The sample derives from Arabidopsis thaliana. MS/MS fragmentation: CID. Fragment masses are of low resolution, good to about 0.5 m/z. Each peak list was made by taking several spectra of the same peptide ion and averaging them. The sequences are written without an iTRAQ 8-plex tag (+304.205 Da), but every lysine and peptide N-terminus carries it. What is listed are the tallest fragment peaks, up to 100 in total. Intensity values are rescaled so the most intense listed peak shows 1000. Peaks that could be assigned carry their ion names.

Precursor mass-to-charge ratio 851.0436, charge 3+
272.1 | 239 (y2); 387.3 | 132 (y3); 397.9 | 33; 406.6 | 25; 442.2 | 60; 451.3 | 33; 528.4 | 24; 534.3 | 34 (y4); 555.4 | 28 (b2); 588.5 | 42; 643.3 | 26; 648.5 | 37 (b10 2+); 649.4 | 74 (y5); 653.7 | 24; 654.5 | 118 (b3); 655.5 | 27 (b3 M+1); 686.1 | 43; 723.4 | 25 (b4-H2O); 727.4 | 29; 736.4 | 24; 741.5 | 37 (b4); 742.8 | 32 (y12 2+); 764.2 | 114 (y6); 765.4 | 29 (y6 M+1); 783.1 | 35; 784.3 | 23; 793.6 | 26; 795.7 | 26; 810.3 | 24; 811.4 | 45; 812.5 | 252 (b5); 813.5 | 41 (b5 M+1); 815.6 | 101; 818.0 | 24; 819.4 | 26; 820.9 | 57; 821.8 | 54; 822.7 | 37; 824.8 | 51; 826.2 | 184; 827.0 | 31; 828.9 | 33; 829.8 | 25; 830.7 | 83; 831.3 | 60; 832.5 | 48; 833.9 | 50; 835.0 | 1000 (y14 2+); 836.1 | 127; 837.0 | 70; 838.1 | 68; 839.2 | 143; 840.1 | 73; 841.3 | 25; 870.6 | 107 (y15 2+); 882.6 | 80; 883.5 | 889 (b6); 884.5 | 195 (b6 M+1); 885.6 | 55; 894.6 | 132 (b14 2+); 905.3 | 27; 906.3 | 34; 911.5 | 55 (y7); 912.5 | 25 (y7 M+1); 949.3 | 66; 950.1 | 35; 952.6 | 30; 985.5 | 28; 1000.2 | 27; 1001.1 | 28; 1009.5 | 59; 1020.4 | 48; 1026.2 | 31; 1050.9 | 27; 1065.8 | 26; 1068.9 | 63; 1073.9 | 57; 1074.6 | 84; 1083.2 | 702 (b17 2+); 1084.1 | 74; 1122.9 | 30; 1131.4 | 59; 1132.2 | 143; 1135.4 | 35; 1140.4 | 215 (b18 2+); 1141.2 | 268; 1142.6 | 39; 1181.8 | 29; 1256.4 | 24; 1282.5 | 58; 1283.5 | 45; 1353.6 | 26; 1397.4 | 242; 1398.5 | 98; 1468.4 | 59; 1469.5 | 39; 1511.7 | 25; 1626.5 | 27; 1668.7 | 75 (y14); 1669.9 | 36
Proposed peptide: SYVSAAPSNNDDDFDDFDPR
Match probability: 99%
Formula: C102[13C]7H155N28[15N]O42
Intensity explained: 53%
Bonds covered: 13 of 19
Taxon: Arabidopsis thaliana
Order not shown by the fragments: S1-Y2, P7-S8, P19-R20